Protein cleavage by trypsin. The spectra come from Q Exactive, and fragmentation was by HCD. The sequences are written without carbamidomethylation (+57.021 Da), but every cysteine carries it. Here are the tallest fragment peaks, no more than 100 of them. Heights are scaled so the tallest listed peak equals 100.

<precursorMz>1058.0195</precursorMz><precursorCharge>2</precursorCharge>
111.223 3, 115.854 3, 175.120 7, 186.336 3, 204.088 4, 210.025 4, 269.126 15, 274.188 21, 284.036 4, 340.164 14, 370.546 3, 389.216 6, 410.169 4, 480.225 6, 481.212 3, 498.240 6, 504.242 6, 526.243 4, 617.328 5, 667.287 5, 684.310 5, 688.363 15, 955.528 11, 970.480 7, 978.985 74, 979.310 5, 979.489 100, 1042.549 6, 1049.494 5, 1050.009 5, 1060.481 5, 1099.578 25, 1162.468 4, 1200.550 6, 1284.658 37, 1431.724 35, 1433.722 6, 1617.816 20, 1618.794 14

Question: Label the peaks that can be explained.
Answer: 175.120 y1 +R, 274.188 y2 +V, 389.216 y3 +D, 504.242 y4 +D, 617.328 y5 +L, 688.363 y6 +A, 955.528 y9 +GPI, 1042.549 y10 +S, 1099.578 y11 +G, 1284.658 y13 +GQ, 1431.724 y14 +F, 1617.816 y15 +W, 978.985 y19++, 498.240 b6, 684.310 b7 +W, 970.480 y19-NH3++, 410.169 b5-NH3, 480.225 b6-H2O, 481.212 b6-NH3, 667.287 b7-NH3, 1049.494 prec-NH3++, 269.126 PGN internal, 340.164 APGN internal, 526.243 PGNAW internal, 979.489 y19++ isotope

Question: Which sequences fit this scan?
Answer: SAPGNAWFGQGSGPIALDDVR
Assignment confidence: very high
Other candidates: none found

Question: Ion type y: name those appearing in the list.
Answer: y1, y2, y3, y4, y5, y6, y9, y10, y11, y13, y14, y15 and y19.